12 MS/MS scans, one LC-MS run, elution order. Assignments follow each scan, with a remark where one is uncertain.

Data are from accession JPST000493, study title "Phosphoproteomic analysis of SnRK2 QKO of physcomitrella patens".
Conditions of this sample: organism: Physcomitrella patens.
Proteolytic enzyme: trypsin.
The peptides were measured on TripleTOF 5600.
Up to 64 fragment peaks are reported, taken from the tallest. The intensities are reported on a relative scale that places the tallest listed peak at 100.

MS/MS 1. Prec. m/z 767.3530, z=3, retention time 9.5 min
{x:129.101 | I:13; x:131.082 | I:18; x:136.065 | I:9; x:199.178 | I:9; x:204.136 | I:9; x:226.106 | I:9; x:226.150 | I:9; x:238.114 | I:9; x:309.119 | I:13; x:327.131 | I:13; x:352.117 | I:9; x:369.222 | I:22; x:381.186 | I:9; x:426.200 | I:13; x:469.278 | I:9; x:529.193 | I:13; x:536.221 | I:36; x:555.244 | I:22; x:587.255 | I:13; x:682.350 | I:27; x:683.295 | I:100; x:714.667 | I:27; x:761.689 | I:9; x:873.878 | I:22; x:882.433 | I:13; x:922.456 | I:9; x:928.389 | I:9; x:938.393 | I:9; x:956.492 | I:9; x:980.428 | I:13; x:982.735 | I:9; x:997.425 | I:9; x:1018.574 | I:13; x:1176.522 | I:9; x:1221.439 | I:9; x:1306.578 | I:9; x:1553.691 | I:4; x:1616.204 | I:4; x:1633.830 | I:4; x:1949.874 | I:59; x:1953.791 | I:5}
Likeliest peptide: unassigned

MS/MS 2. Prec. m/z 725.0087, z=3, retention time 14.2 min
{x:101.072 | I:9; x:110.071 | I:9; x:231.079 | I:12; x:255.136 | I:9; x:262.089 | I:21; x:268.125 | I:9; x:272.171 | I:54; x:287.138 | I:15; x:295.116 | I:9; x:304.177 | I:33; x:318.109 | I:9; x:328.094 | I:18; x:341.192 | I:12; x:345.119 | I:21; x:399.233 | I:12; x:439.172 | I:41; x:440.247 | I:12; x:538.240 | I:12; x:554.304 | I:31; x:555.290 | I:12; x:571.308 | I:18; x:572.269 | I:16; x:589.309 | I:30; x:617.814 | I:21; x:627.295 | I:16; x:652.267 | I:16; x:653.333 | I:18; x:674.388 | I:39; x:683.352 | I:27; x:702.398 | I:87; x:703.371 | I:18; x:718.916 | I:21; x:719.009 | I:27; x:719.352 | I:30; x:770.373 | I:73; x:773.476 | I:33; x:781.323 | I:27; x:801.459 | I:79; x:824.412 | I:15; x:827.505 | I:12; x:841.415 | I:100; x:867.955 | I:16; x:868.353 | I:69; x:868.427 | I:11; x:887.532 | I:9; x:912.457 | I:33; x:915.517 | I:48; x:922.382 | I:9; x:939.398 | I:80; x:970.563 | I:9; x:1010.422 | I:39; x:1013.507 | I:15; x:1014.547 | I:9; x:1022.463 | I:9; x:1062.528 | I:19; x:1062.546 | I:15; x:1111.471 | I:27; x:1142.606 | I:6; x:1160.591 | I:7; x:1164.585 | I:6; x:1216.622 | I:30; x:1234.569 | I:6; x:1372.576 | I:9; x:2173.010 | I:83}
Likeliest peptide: unassigned

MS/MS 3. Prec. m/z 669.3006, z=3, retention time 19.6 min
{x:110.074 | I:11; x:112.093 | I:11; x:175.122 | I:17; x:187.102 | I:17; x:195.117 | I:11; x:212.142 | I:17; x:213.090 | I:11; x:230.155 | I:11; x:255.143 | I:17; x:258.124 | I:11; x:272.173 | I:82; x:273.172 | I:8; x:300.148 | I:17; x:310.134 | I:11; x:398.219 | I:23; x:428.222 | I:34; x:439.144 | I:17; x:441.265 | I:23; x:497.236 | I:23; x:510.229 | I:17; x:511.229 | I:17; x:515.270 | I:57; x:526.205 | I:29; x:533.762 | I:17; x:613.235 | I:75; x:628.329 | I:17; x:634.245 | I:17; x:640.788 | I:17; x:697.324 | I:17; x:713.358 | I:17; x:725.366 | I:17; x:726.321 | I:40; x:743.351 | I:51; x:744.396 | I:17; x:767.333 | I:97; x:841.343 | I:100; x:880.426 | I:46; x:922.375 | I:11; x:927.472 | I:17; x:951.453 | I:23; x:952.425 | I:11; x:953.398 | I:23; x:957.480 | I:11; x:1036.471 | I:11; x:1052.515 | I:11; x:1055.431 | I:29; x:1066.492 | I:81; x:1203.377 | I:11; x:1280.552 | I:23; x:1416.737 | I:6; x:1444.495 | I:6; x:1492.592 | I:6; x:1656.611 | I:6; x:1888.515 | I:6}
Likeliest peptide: IGDHSQELADVDLSSS(ph)PR
Chance of being right: 95%
Could also be: IGDHSQELADVDLSS(ph)SPR (confidence 5%)
Assignments for the first candidate:
841.343 → y7+
767.333 → b7+
272.173 → y2+
1066.492 → b10+
613.235 → y5+
743.351 → y14-H3PO4++
880.426 → b8+
726.321 → y6+
428.222 → y4-H3PO4+
526.205 → y4+
1055.431 → y9+
951.453 → b9+
1280.552 → b12+
628.329 → y6-H3PO4+
175.122 → y1+
255.143 → y2-NH3+
510.229 → b5+
640.788 → b12++
697.324 → b13++
110.074 → imm(H)
957.480 → y9-H3PO4+

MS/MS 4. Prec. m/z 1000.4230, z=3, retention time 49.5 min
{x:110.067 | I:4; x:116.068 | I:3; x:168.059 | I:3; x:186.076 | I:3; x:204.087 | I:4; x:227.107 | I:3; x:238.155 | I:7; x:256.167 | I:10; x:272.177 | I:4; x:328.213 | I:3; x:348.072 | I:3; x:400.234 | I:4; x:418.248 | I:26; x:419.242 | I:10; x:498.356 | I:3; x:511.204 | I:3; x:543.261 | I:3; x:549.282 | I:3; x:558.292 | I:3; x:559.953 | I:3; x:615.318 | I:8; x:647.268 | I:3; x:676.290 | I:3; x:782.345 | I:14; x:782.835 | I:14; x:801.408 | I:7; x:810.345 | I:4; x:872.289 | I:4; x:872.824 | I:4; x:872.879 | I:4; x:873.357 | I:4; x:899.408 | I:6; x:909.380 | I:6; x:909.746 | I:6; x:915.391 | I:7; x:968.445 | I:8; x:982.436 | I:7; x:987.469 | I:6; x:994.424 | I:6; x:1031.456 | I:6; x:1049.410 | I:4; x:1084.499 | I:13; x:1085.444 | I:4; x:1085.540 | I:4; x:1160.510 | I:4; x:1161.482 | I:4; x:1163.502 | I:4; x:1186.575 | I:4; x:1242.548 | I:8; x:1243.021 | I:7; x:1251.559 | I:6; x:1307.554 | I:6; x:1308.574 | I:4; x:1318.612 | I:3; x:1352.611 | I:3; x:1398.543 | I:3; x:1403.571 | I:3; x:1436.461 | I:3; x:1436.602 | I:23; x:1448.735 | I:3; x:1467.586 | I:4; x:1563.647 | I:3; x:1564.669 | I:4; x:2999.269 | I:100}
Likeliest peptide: NTHPPEPEEEFEPNTS(ph)PGEWGGQTPR
Chance of being right: 75%
Could also be: NTHPPEPEEEFEPNT(ph)SPGEWGGQTPR (confidence 15%)
Assignments for the first candidate:
2999.269 → precursor+
1436.602 → b12+
782.345 → y14++
1084.499 → y10+
615.318 → y6+
801.408 → y7+
994.424 → precursor-H2O+++
987.469 → y9+
909.380 → b16-H3PO4++
1031.456 → b9+
1307.554 → b11+
272.177 → y2+
558.292 → y5+
1563.647 → y14+

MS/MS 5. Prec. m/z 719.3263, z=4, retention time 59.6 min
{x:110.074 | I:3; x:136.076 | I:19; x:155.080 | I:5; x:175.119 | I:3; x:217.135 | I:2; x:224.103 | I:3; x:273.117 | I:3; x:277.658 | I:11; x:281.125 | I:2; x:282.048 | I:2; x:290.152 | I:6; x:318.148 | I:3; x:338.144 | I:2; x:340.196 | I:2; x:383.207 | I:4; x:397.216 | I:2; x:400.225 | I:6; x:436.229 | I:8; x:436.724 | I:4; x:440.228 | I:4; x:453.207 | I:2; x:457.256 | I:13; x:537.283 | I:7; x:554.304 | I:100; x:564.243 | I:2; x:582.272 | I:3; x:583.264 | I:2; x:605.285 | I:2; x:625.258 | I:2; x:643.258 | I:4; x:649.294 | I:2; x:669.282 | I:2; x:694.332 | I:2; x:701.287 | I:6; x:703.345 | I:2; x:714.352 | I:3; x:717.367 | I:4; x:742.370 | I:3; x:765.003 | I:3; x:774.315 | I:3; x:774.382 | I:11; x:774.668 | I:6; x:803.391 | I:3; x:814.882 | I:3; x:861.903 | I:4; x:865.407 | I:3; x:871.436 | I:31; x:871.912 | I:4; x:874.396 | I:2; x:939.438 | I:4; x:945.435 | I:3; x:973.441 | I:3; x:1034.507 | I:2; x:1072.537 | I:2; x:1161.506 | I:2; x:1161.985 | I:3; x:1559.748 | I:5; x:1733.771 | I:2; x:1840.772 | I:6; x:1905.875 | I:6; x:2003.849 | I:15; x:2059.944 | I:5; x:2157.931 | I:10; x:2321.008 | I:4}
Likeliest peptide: GGS(ph)PGPFPEHLQHFSGQYPGYPGPQR
Chance of being right: 90%
Could also be: GGSPGPFPEHLQHFS(ph)GQYPGYPGPQR (confidence 10%)
Assignments for the first candidate:
554.304 → y5+
871.436 → y8+
136.076 → imm(Y)
2003.849 → b18+
457.256 → y4+
277.658 → y5++
774.382 → y7+
2157.931 → b20+
436.229 → y8++
537.283 → y5-NH3+
400.225 → y3+
1840.772 → b17+
1905.875 → b18-H3PO4+
155.080 → internal-PG
2059.944 → b20-H3PO4+
717.367 → y6+
2321.008 → b21+
440.228 → y4-NH3+
871.912 → b17-H3PO4++
383.207 → y3-NH3+
175.119 → y1+
945.435 → b10-H3PO4+
273.117 → internal-SGQ
110.074 → imm(H)
582.272 → b7-H3PO4+
281.125 → b4-H3PO4+
282.048 → b3+
1034.507 → y9+
338.144 → b5-H3PO4+

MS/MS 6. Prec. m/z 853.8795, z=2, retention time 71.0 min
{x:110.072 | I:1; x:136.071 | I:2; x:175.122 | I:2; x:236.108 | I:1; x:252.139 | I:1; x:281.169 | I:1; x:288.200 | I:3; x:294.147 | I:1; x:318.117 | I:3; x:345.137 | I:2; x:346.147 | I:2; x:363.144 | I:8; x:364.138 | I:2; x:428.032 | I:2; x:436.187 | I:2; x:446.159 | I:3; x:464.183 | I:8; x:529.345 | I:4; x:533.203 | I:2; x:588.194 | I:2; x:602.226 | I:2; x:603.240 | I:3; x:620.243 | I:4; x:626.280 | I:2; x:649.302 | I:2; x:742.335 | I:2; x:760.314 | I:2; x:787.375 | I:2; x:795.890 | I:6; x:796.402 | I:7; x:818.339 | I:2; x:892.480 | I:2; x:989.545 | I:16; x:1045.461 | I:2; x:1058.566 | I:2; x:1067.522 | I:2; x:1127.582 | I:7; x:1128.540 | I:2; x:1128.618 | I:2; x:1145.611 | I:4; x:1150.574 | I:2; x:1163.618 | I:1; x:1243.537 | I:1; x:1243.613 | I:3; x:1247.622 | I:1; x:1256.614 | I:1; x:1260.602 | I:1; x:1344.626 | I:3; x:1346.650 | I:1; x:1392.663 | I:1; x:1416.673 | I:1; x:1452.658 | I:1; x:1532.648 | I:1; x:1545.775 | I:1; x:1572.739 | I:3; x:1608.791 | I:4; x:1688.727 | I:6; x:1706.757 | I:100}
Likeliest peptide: (pyro)-QNHTSS(ph)PSFEQLIR
Chance of being right: 85%
Could also be: (pyro)-QNHTS(ph)SPSFEQLIR (confidence 10%)
Assignments for the first candidate:
1706.757 → precursor+
989.545 → y8+
464.183 → b4+
363.144 → b3+
620.243 → b6-H3PO4+
1145.611 → y10-H3PO4+
529.345 → y4+
288.200 → y2+
1344.626 → y11+
533.203 → b5-H2O+
1058.566 → y9-H3PO4+
175.122 → y1+
345.137 → b3-H2O+
892.480 → y7+
1532.648 → b13+
110.072 → imm(H)

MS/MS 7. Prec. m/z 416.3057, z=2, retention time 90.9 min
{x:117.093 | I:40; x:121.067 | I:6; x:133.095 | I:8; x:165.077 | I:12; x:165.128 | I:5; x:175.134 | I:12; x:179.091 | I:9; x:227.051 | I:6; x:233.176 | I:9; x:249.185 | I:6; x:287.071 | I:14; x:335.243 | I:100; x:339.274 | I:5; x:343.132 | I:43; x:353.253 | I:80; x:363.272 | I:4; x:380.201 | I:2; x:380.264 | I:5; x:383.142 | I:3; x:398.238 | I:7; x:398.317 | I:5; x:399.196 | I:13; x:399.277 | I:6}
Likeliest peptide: no reliable match

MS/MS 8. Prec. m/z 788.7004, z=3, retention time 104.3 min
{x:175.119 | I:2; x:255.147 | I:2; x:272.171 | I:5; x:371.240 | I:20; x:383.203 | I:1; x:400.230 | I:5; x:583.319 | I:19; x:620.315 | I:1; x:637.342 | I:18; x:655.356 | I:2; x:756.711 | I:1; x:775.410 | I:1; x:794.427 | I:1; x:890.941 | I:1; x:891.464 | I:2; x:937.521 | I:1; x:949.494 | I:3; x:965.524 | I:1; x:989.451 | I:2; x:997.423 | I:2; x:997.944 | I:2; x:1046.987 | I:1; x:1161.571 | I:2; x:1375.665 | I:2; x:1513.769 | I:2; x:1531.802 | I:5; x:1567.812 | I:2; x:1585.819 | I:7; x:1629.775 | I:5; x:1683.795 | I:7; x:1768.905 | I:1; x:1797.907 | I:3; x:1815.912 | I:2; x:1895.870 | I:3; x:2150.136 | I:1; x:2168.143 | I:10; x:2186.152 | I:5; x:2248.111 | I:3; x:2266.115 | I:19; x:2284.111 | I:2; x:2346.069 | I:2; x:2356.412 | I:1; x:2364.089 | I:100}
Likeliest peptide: VGSRPGT(ph)PGGVSSRPQT(ph)PDVPR
Chance of being right: 35%
Could also be: VGSRPGTPGGVS(ph)SRPQT(ph)PDVPR (confidence 25%); VGSRPGTPGGVSS(ph)RPQT(ph)PDVPR (confidence 25%)
Assignments for the first candidate:
2364.089 → precursor+
371.240 → y3+
583.319 → y5+
637.342 → b7-H3PO4+
1683.795 → b17-H3PO4+
1531.802 → y15-H3PO4+
1629.775 → y15+
400.230 → b4+
272.171 → y2+
1895.870 → b19-H3PO4+
891.464 → y8-H3PO4+
255.147 → y2-NH3+
175.119 → y1+
997.423 → b19++
989.451 → y8+
383.203 → b4-NH3+

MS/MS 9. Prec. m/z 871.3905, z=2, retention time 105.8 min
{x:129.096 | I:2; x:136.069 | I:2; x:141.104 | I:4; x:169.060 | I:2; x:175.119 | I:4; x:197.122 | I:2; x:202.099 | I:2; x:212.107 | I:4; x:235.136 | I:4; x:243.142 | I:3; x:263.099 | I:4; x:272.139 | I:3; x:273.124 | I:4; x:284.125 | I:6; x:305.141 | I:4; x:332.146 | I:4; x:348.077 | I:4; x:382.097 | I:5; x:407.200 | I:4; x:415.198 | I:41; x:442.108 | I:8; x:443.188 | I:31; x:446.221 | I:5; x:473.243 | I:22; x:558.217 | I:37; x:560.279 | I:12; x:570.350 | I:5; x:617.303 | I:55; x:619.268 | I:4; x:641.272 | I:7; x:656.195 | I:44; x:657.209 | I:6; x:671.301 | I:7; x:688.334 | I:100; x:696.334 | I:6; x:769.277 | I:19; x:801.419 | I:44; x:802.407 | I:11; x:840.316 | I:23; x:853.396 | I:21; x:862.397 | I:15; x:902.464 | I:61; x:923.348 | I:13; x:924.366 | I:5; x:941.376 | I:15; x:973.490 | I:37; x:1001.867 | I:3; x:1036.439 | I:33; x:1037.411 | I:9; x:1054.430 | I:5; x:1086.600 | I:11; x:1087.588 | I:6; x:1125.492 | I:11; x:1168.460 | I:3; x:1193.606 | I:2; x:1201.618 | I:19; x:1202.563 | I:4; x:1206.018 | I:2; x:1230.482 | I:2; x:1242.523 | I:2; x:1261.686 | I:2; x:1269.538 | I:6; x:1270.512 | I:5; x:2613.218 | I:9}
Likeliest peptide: (pyro)-QYS(ph)VDLATIAGSGPSGR
Chance of being right: 95%
Could also be: -
Assignments:
688.334 → y8+
902.464 → y10+
617.303 → y7+
801.419 → y9+
656.195 → b5+
558.217 → b5-H3PO4+
973.490 → y11+
1036.439 → b9-H2O+
443.188 → b4-H3PO4+
840.316 → b7+
473.243 → y5+
1201.618 → y13+
769.277 → b6+
941.376 → b8+
862.397 → precursor-H2O++
923.348 → b8-H2O+
560.279 → y6+
1125.492 → b10+
1086.600 → y12+
1037.411 → b9-NH3+
442.108 → b3+
671.301 → b6-H3PO4+
1269.538 → b12+
1054.430 → b9+
175.119 → y1+

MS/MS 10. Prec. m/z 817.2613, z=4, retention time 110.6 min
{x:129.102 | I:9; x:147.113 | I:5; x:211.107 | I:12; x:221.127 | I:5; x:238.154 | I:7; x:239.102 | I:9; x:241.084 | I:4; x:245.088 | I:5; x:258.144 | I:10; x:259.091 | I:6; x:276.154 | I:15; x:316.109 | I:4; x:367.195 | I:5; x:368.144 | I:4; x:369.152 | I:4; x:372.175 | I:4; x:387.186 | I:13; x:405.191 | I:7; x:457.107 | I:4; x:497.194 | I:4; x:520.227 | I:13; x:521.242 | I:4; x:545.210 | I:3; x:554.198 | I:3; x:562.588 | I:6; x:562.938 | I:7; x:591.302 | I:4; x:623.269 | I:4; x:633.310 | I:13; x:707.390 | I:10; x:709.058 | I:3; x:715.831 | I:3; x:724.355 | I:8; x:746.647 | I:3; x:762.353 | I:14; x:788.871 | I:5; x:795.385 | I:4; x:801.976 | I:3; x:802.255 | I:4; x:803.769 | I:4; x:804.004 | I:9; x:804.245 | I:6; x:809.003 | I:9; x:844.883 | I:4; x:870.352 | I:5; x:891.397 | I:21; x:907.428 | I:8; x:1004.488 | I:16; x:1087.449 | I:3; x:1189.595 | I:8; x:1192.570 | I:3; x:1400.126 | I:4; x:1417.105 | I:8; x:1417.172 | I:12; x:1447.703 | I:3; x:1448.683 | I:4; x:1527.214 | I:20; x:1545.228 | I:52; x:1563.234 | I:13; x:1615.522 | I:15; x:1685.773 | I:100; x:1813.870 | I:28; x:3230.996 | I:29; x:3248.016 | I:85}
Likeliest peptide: unassigned

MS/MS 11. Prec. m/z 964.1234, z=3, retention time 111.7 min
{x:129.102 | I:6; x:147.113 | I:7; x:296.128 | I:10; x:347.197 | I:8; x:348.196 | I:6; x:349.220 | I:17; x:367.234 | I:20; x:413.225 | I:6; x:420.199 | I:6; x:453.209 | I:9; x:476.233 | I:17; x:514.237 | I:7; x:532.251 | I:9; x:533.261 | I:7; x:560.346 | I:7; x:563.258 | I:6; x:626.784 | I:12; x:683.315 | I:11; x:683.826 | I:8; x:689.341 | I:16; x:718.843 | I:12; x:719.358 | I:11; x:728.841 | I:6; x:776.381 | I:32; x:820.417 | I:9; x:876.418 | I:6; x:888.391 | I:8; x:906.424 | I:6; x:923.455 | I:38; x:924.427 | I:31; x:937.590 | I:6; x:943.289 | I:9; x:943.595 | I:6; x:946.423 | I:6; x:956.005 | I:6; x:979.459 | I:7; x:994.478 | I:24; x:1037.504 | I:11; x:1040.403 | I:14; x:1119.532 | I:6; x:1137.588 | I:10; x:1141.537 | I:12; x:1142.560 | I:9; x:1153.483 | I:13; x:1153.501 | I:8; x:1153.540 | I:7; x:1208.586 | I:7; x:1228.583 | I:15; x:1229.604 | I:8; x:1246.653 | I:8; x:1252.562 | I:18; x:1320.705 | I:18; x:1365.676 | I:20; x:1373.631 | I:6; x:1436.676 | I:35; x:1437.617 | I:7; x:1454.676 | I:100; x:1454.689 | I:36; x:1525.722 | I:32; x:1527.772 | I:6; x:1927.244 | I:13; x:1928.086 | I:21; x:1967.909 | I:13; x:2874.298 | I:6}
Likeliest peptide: GVSS(ph)ATSQNQIVIAPESFAFSNVEAEK
Chance of being right: 35%
Could also be: GVS(ph)SATSQNQIVIAPESFAFSNVEAEK (confidence 25%); GVSSATS(ph)QNQIVIAPESFAFSNVEAEK (confidence 20%); GVSSAT(ph)SQNQIVIAPESFAFSNVEAEK (confidence 15%)
Assignments for the first candidate:
1454.676 → y13+
923.455 → y8+
1436.676 → b14+
1525.722 → y14+
776.381 → y7+
994.478 → y9+
1252.562 → b12+
476.233 → y4+
689.341 → y6+
1228.583 → y11+
1040.403 → b10+
1153.483 → b11+
1967.909 → b19+
718.843 → y13-H2O++
1141.537 → y10+
347.197 → y3+
147.113 → y1+
129.102 → a2+
906.424 → y8-NH3+

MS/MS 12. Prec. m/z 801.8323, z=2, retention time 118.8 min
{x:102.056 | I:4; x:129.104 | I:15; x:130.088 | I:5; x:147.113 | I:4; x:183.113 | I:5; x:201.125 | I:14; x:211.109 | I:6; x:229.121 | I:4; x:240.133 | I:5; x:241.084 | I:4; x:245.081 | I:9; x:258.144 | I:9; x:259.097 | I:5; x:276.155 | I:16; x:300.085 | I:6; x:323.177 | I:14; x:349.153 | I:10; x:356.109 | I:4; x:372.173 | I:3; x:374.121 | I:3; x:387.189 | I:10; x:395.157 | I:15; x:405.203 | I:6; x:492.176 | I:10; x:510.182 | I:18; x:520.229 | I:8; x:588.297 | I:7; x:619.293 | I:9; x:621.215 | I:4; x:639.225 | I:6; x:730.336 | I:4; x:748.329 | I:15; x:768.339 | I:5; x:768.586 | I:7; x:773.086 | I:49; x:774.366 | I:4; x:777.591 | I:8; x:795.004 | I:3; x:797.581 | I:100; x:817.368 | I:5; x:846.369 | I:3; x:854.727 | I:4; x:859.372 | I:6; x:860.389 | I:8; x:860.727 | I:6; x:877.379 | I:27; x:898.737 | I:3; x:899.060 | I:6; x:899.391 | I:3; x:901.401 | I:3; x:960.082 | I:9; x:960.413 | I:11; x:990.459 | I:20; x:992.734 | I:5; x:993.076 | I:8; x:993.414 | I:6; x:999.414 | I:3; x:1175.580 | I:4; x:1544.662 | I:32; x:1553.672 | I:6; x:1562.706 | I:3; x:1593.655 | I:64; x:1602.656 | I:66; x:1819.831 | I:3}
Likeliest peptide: EKEKDGAAS(ph)SDEEK
Chance of being right: 35%
Could also be: EKEKDGAASS(ph)DEEK (confidence 35%); anything else (confidence 30%)
Assignments for the first candidate:
1602.656 → precursor+
276.155 → y2+
129.104 → y1-H2O+
387.189 → b3+
258.144 → b2+
520.229 → y4+
405.203 → y3+
240.133 → b2-H2O+
130.088 → y1-NH3+
102.056 → a1+
147.113 → y1+